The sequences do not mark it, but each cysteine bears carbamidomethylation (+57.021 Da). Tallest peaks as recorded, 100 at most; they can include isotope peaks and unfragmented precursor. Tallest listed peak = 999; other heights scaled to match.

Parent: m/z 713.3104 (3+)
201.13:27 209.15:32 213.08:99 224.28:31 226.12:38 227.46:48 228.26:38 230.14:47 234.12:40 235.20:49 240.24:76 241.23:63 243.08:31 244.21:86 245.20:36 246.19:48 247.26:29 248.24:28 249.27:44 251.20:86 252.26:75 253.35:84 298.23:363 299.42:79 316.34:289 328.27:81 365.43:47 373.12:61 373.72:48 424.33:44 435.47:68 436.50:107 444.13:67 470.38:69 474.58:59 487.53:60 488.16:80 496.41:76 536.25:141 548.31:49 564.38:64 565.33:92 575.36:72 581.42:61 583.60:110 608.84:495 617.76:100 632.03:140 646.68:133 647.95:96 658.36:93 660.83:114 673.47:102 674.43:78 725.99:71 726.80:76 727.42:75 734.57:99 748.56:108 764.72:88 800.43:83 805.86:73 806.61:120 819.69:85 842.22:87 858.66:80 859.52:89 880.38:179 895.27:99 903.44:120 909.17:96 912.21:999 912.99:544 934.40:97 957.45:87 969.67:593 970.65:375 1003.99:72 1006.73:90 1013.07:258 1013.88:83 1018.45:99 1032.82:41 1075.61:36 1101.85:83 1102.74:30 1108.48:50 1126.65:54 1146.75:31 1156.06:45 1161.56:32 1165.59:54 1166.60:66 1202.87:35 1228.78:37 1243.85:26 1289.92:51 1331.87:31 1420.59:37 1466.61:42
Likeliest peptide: LSDPDCGIDEESFHTIM(+15.99)R
Certainty: confident
Elemental formula: C88H136N24O34S2
Theoretical neutral mass: 2136.9092 Da
Precursor error: +0.1 ppm
Matched intensity: 35%
Bond coverage: 11 of 17
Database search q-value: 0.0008
Source protein: Condensin complex subunit 1 (NCAPD2, A0A8V0ZNH5)
Residues whose order the peaks leave open: P4-D5, G7-I8, E10-F13, M17-R18
Annotated peaks: 201.13 (b2), 298.23 (b3-H2O), 316.34 (b3), 435.47 (y3), 487.53 (b9²⁺), 536.25 (y4), 583.60 (y9²⁺), 632.03 (y10-H2O²⁺), 673.47 (y5), 725.99 (y12²⁺), 727.42 (b7-H2O), 805.86 (y13²⁺), 858.66 (b8), 909.17 (b16²⁺), 912.21 (y15²⁺), 969.67 (y16²⁺), 1013.07 (y17²⁺), 1165.59 (y9)

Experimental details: Biological source: Gallus gallus. Digestion of the proteins employed trypsin. The instrument was LTQ Orbitrap Velos. Fragment tolerance: 0.5 m/z.